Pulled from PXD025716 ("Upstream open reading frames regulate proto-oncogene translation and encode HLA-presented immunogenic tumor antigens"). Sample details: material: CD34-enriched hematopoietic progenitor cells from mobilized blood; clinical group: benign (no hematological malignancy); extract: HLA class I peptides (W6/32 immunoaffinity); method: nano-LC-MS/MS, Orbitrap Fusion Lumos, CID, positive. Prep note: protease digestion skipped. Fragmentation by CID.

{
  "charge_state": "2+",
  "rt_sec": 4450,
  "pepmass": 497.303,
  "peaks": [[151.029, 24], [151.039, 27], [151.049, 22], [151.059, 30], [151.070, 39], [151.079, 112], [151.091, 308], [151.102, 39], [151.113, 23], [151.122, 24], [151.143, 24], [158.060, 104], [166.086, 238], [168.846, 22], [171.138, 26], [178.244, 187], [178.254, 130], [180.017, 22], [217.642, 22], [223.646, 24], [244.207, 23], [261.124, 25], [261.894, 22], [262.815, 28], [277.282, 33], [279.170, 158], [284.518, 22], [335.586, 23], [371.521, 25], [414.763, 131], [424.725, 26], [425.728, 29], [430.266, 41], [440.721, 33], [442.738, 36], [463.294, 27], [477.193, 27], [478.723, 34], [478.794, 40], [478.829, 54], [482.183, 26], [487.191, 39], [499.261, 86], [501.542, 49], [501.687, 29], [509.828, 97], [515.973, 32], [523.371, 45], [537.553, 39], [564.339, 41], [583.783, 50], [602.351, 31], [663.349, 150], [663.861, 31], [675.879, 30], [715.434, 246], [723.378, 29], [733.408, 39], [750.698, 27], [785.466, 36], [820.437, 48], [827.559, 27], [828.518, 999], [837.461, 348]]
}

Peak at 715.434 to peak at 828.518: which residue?
Observed 113.084, residue mass 113.084, matched to leucine or isoleucine (L/I).

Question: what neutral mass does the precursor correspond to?
The value is 992.591 Da, the product of (m/z − 1.00728) and 2.

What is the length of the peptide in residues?
9 residues long.

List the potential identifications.
1. KSTITALLF, high

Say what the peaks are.
828.518	b8
715.434	b7
166.086	y1
279.170	y2
414.763	b8(2+)
430.266	b4
564.339	y5
602.351	b6
463.294	y4

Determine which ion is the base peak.
The peak at m/z 828.518 is b8: the first 8 residues (KSTITALL), charge 1+.

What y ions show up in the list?
y1, y2, y4 and y5.

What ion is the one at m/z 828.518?
The signal at m/z 828.518 is annotated b8: the first 8 residues (KSTITALL), charge 1+.